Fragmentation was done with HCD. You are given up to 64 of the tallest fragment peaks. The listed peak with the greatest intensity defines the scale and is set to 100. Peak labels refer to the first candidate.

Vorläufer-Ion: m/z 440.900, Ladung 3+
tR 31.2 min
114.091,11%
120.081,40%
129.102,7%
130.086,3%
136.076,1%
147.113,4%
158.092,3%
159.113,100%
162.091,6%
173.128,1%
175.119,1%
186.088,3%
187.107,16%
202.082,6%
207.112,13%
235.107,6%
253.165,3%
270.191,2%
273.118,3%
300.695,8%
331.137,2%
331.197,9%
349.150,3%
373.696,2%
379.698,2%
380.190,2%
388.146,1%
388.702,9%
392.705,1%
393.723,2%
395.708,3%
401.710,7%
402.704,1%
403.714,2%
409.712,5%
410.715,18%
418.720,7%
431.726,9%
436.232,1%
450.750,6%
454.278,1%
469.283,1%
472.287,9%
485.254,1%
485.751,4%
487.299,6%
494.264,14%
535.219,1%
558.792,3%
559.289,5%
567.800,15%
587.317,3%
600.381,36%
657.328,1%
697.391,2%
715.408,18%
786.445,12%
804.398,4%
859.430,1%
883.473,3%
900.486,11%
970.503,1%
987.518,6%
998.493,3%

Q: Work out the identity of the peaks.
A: F immonium = 120.081 | y(1)-H2O = 129.102 | y(1)-NH3 = 130.086 | y(1) = 147.113 | int. NA-CO = 158.092 | a(2) = 159.113 | int. NA = 186.088 | b(2) = 187.107 | int. SN = 202.082 | int. FS-CO = 207.112 | int. FS = 235.107 | int. LR = 270.191 | int. SNA = 273.118 | y(5)++ = 300.695 | int. FSN-H2O = 331.137 | y(3) = 331.197 | int. FSN = 349.150 | int. SNAD = 388.146 | y(7)++ = 393.723 | y(8)++ = 450.750 | int. LRPS = 454.278 | y(4)-H2O = 469.283 | y(9)-H2O++ = 485.254 | y(9)-NH3++ = 485.751 | y(4) = 487.299 | y(9)++ = 494.264 | y(10)-H2O++ = 558.792 | y(10)-NH3++ = 559.289 | y(10)++ = 567.800 | y(5) = 600.381 | y(6)-H2O = 697.391 | y(6) = 715.408 | y(7) = 786.445 | y(8) = 900.486 | y(9)-NH3 = 970.503 | y(9) = 987.518

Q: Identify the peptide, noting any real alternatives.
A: SVFSNADLRPSK
Probability: 99%

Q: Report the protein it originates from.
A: Protein FAM200C (FAM200C, Q8IZ13), residues 35 to 46.

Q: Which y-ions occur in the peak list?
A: y1, y3, y4, y5, y6, y7, y8, y9 and y10.

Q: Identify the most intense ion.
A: The peak at m/z 159.113 is assigned to a(2), which represents the first 2 residues (SV), charge 1+, minus CO.

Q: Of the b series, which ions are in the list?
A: b2.